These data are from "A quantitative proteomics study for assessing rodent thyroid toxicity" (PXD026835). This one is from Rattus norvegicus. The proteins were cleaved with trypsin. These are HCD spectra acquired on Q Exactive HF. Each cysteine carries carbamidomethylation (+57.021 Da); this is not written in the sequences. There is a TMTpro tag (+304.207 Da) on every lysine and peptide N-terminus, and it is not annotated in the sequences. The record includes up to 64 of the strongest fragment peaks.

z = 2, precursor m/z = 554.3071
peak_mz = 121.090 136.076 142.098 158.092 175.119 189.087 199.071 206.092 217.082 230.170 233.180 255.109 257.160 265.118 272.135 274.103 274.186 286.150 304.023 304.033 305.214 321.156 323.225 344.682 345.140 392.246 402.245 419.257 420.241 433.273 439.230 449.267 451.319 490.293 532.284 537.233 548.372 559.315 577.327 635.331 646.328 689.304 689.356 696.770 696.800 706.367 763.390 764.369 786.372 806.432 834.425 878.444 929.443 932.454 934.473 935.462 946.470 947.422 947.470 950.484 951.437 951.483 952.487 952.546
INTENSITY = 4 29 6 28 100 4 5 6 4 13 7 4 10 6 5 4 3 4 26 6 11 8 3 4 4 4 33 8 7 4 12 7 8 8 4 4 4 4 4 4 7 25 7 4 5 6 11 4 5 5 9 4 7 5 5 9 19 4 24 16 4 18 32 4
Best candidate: NASEGAVR
Match probability: 0.99
Competing matches: n/a
Calculated monoisotopic mass: 1106.6005 Da | Backbone bonds with an ion: 7 of 7 | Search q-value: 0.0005 | From protein: Trafficking protein particle complex subunit 8 (Trappc8, F1M9W9) | Position in protein: 1226-1233 | Observed mass: 1106.600 Da | Residues whose order the peaks leave open: none
Fragment matches: {"175.119": "y1", "402.245": "y4", "158.092": "y1-17", "305.214": "tag ion", "763.390": "b5", "257.160": "y2-17", "834.425": "b6", "419.257": "b1", "490.293": "b2", "689.356": "y7", "706.367": "b4", "806.432": "a6", "345.140": "int ASEG", "577.327": "b3", "559.315": "b3-18", "274.103": "int SEG", "274.186": "y2"}